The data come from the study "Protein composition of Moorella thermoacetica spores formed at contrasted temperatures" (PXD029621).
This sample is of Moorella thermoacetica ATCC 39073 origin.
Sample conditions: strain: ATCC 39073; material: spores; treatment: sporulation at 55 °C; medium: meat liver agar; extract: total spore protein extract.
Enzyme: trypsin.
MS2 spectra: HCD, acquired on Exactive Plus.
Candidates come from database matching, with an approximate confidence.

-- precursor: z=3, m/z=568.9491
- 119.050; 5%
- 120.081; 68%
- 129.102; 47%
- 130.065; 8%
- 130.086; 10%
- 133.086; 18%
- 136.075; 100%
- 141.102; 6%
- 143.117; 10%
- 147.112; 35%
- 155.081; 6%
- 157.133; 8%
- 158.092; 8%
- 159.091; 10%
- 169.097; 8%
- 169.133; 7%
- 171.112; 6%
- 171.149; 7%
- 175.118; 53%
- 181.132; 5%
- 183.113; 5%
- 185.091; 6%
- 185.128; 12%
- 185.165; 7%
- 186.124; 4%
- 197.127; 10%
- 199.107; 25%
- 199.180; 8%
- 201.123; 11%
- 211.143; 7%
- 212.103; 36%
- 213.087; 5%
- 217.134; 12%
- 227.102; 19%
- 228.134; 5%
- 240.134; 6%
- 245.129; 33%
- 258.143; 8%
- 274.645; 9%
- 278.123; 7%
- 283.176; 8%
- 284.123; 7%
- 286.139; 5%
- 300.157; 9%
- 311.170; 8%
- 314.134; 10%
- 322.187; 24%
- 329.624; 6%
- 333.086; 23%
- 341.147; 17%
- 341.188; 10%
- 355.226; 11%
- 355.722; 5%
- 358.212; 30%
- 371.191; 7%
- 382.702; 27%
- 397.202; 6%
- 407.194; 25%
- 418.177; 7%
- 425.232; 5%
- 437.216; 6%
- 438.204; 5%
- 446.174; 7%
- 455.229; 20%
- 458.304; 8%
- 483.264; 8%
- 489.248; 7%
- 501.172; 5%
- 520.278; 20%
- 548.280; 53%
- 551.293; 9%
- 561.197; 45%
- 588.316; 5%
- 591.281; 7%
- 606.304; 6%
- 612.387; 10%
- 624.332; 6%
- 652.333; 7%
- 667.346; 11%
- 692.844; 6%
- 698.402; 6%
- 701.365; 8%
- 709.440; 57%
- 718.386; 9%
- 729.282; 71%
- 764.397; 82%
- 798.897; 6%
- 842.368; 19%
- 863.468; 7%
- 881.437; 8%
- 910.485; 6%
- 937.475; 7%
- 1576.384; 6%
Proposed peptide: C(cam)GDIDPAIVPFLMEK
Posterior probability: 99%
Mass error: -0.5 ppm
Intensity explained: 39%
Backbone bonds with an ion: 10 of 14
Precursor neutral mass: 1703.825 Da
Residues the ladder does not order: C1-D3, P6-A7, M13-E14
Fragment matches: [(764.40, "y6"), (729.28, "b7"), (120.08, "F immonium"), (129.10, "y1-H2O"), (561.20, "b5"), (147.11, "y1"), (358.21, "internal-PFL"), (382.70, "y6++"), (407.19, "y3"), (333.09, "b3"), (520.28, "y4"), (842.37, "b8"), (667.35, "y5"), (130.09, "y1-NH3"), (258.14, "y2-H2O"), (284.12, "internal-DPA"), (418.18, "a4"), (489.25, "internal-PFLM"), (446.17, "b4"), (863.47, "y7"), (286.14, "internal-GDI")]